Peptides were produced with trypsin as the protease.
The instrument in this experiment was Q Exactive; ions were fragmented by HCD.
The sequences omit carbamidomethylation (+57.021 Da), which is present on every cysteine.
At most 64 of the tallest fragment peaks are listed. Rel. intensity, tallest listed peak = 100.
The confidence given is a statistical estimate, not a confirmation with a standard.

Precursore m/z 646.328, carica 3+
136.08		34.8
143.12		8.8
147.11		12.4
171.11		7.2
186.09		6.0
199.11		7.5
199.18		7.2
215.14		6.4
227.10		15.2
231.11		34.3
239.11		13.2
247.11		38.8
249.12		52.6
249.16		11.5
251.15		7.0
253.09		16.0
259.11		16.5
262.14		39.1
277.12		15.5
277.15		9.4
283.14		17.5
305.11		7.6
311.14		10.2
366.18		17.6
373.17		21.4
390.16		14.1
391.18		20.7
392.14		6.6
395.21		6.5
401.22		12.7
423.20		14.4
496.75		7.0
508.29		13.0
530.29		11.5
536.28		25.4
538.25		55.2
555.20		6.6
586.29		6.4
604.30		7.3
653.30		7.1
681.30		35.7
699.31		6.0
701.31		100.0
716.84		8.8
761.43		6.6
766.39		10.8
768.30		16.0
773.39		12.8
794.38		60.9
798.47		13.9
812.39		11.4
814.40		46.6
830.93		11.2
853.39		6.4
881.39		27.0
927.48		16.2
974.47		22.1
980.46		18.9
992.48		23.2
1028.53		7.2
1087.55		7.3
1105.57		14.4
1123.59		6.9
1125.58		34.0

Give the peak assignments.
147.11 is y1, 262.14 is y2, 391.18 is y3, 538.25 is y4, 701.31 is y5, 814.40 is y6, 927.48 is y7, 1028.53 is y8, 1125.58 is y9, 830.93 is y14 2+, 277.12 is b2, 699.31 is b6, 812.39 is b7, 373.17 is y3-H2O, 259.11 is b2-H2O, 681.30 is b6-H2O, 794.38 is b7-H2O, 992.48 is b9-H2O, 496.75 is b9-H2O 2+, 1105.57 is b10-H2O, 249.12 is a2, 143.12 is int(GI-CO), 171.11 is int(GI), 199.11 is int(PT), 215.14 is int(TL), 249.16 is int(IY-CO), 251.15 is int(HL), 253.09 is int(DH), 277.15 is int(IY), 283.14 is int(YF-CO), 311.14 is int(YF), 366.18 is int(IDH), 423.20 is int(GIDH), 136.08 is imm. Y

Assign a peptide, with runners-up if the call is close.
EFGIDHLPTLIYFEDK, very high, 99%